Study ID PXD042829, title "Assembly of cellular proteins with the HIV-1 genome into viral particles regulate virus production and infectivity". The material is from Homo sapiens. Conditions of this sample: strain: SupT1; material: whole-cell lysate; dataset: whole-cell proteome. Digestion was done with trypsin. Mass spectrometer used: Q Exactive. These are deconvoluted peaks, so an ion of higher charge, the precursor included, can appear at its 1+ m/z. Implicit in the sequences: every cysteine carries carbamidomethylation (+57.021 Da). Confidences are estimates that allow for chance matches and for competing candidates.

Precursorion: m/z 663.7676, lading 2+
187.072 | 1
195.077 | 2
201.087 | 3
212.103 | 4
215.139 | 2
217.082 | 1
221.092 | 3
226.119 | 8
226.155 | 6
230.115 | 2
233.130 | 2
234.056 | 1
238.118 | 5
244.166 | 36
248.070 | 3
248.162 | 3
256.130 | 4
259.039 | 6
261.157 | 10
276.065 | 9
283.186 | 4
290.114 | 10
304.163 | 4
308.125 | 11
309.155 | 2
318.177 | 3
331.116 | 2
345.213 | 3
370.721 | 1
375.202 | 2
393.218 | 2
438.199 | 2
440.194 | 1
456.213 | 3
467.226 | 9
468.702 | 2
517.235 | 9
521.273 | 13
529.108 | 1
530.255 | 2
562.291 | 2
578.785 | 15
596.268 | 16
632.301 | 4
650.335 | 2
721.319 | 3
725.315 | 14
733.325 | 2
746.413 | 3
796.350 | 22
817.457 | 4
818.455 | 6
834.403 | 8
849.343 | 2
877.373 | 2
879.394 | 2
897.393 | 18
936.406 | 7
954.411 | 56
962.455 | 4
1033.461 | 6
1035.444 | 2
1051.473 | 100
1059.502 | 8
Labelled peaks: 201.087: internal AE; 212.103: internal GTA-H2O; 230.115: internal GTA; 238.118: internal PGT-H2O; 248.070: a2+; 256.130: internal PGT; 276.065: b2+; 304.163: y2+; 440.194: y7-H2O++; 456.213: internal PGTAE; 467.226: y3+; 517.235: y9-H2O++; 596.268: y4+; 725.315: y5+; 796.350: y6+; 879.394: y7-H2O+; 897.393: y7+; 936.406: y8-H2O+; 954.411: y8+; 1033.461: y9-H2O+; 1051.473: y9+
Best candidate: DCPGTAEEYER
Assignment confidence: high, 99%
Modified residues: only the fixed ones
Theoretical neutral mass: 1325.5194 Da
Backbone bonds with an ion: 8 of 10
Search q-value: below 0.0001
Protein: Cytoplasmic FMR1-interacting protein 2 (CYFIP2, Q96F07)
Organism: Homo sapiens
Residues the ladder does not order: D1-C2, E10-R11